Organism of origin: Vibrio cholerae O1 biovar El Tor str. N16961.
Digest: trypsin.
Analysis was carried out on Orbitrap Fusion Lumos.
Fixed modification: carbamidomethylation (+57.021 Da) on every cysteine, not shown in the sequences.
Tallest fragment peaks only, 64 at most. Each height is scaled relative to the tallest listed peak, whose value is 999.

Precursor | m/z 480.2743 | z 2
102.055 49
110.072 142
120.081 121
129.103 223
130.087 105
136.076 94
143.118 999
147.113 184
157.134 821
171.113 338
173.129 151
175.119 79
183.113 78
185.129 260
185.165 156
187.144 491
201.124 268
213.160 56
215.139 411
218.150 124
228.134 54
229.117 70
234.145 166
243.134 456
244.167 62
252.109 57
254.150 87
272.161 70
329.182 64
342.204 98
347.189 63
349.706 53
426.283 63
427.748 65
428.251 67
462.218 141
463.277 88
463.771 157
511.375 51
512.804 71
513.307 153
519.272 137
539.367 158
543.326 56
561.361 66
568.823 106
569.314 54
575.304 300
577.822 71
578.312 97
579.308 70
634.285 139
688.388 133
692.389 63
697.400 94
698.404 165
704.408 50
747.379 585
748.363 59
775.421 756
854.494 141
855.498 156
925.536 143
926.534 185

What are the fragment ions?
147.11 y1; 218.15 y2; 347.19 y3; 462.22 y4; 575.30 y5; 688.39 y6; 775.42 y7; 185.13 b2; 272.16 b3; 129.10 y1-H2O; 130.09 y1-NH3; 201.12 y2-NH3; 329.18 y3-H2O; 254.15 b3-H2O; 157.13 a2; 244.17 a3; 342.20 LLD internal; 102.06 imm. E

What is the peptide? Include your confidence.
ALSLLDEAK, firm, 99%